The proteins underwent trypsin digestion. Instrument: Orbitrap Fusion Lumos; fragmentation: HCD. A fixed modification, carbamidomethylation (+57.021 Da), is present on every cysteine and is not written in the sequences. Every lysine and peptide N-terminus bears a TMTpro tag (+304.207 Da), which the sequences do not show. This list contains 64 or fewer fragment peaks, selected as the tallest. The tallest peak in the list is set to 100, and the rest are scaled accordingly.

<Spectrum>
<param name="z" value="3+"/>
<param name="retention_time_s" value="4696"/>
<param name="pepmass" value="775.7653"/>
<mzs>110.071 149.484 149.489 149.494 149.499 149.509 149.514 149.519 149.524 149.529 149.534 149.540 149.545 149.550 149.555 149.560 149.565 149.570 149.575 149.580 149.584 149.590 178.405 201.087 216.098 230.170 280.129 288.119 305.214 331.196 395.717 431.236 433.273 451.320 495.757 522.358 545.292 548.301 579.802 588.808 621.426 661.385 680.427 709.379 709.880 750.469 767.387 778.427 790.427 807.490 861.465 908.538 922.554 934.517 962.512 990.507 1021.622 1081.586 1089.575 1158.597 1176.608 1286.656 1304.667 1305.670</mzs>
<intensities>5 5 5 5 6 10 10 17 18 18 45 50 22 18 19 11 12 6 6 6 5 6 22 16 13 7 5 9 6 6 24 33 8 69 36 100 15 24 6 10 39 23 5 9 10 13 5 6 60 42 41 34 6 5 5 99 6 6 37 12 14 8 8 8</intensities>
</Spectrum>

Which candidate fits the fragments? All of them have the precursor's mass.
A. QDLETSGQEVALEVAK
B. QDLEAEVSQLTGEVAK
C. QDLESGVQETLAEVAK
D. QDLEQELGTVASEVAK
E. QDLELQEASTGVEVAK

QDLEAEVSQLTGEVAK, candidate B. For the b and y ions, the match counts are 8 for A, 16 for B, 8 for C, 9 for D and 8 for E.

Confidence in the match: 99%
Annotated peaks: 201.09 [internal EA], 216.10 [internal SQ], 288.12 [internal TGE], 305.21 [intact tag], 433.27 [b1], 451.32 [y1], 522.36 [y2], 548.30 [b2], 621.43 [y3], 661.39 [b3], 750.47 [y4], 790.43 [b4], 807.49 [y5], 861.47 [b5], 908.54 [y6], 962.51 [a6], 990.51 [b6], 1021.62 [y7], 1089.58 [b7], 1158.60 [b8-18], 1176.61 [b8], 1286.66 [b9-18], 1304.67 [b9], 1305.67 [b9+i]